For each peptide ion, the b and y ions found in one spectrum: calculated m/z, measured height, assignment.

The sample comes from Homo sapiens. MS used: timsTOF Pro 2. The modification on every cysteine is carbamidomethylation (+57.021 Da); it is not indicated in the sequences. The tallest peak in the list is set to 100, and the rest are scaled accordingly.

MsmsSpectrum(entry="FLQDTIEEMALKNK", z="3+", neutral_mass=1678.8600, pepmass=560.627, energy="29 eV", msms=[(710.361, 100, "y12(2+)"), (573.372, 89, "y5"), (766.903, 56, "y13(2+)"), (502.335, 52, "y4"), (538.294, 49, "y9(2+)"), (588.818, 47, "y10(2+)"), (389.218, 45, "b3"), (261.160, 44, "b2"), (710.363, 42, "b12(2+)"), (646.332, 38, "y11(2+)"), (481.752, 37, "y8(2+)"), (962.498, 36, "y8"), (389.251, 35, "y3"), (605.293, 35, "b5"), (1176.629, 34, "y10"), (504.245, 32, "b4"), (976.462, 28, "b8"), (718.377, 25, "b6"), (767.385, 25, "b13(2+)"), (833.455, 24, "y7"), (1075.582, 24, "y9"), (704.412, 24, "y6"), (261.156, 23, "y2"), (1291.624, 17, "b11"), (1291.656, 14, "y11")])

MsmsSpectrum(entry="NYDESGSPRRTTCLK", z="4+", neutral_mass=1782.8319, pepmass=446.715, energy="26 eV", msms=[(260.197, 100, "y2"), (631.835, 97, "y11(2+)"), (588.319, 93, "y10(2+)"), (521.275, 77, "y4"), (696.357, 70, "y12(2+)"), (632.289, 69, "b11(2+)"), (516.293, 54, "y8(2+)"), (934.525, 46, "y7"), (753.870, 42, "y13(2+)"), (622.323, 37, "y5")])

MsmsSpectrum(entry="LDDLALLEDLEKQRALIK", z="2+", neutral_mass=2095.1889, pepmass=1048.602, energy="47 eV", msms=[(641.350, 100, "b6"), (856.573, 72, "y7"), (883.477, 72, "b8"), (444.318, 71, "y4"), (998.504, 66, "b9"), (1111.588, 61, "b10"), (1639.974, 45, "y14"), (1098.699, 43, "y9"), (1342.769, 43, "y11"), (1213.726, 43, "y10"), (985.615, 33, "y8"), (728.478, 15, "y6")])

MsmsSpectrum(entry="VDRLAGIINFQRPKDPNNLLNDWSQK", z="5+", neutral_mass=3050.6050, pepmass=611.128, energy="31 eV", msms=[(777.353, 100, "y6"), (612.346, 65, "b6"), (862.484, 55, "b15(2+)"), (614.346, 55, "b11(2+)"), (725.430, 50, "b7"), (550.317, 39, "b10(2+)"), (1025.053, 39, "b18(2+)"), (306.677, 36, "b6(2+)"), (484.288, 35, "b4"), (559.285, 34, "y9(2+)"), (786.394, 34, "y13(2+)"), (363.219, 34, "b7(2+)"), (555.325, 34, "b5"), (275.171, 34, "y2"), (692.396, 34, "b12(2+)"), (362.203, 31, "y3"), (278.166, 28, "b5(2+)"), (890.437, 28, "y7"), (804.970, 27, "b14(2+)"), (663.310, 21, "y5"), (332.158, 20, "y5(2+)"), (1003.521, 17, "y8"), (502.264, 17, "y8(2+)"), (722.347, 16, "y12(2+)"), (371.204, 15, "b3"), (1328.659, 14, "y11"), (548.283, 13, "y4"), (838.515, 13, "b8"), (419.761, 12, "b8(2+)"), (952.557, 12, "b9"), (1117.564, 11, "y9"), (1107.556, 10, "y18(2+)"), (968.032, 8, "b17(2+)")])

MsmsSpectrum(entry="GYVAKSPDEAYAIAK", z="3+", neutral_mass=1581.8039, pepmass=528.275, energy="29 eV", msms=[(1064.526, 100, "y10"), (532.767, 66, "y10(2+)"), (977.494, 55, "y9"), (596.814, 53, "y11(2+)"), (683.338, 49, "b13(2+)"), (606.325, 46, "b6"), (681.867, 43, "y13(2+)"), (880.441, 42, "y8"), (283.171, 41, "y5(2+)"), (402.271, 41, "y4"), (632.333, 41, "y12(2+)"), (331.234, 39, "y3"), (818.404, 37, "b8"), (565.334, 35, "y5"), (765.414, 33, "y7"), (947.447, 32, "b9"), (489.251, 31, "y9(2+)"), (636.372, 29, "y6"), (1018.484, 15, "b10"), (1192.621, 7, "y11")])

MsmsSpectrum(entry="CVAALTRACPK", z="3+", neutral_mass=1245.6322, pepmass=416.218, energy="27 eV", msms=[(732.382, 100, "y6"), (458.755, 90, "y8(2+)"), (631.334, 73, "y5"), (494.274, 70, "y9(2+)"), (550.771, 67, "b10(2+)"), (845.466, 65, "y7"), (366.695, 63, "y6(2+)"), (260.106, 55, "b2"), (404.196, 52, "y3"), (423.237, 51, "y7(2+)"), (543.808, 47, "y10(2+)"), (244.166, 38, "y2"), (987.540, 35, "y9"), (843.451, 25, "b8"), (916.503, 22, "y8"), (475.233, 18, "y4")])

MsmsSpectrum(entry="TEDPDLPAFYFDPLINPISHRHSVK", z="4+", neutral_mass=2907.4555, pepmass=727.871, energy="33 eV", msms=[(749.436, 100, "y13(2+)"), (644.368, 33, "y11(2+)"), (880.484, 33, "y15(2+)"), (806.950, 32, "y14(2+)"), (1119.595, 32, "y19(2+)"), (346.124, 31, "b3"), (1071.068, 31, "y18(2+)"), (962.015, 30, "y16(2+)"), (530.804, 30, "y9(2+)"), (986.447, 29, "b9"), (443.177, 27, "b4"), (700.910, 27, "y12(2+)"), (558.204, 24, "b5"), (671.288, 20, "b6"), (839.378, 20, "b8"), (1060.601, 19, "y9"), (425.736, 19, "y7(2+)"), (1035.550, 18, "y17(2+)"), (1497.865, 16, "y13"), (333.213, 16, "y3"), (1149.510, 10, "b10"), (1174.644, 10, "y10"), (1411.605, 8, "b12"), (768.341, 7, "b7")])

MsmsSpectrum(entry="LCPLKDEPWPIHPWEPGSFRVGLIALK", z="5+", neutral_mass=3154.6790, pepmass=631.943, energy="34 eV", msms=[(786.948, 100, "y14(2+)"), (856.423, 85, "b7"), (835.475, 83, "y15(2+)"), (904.004, 82, "y16(2+)"), (1160.715, 72, "y11"), (1386.810, 27, "y13"), (1257.768, 11, "y12")])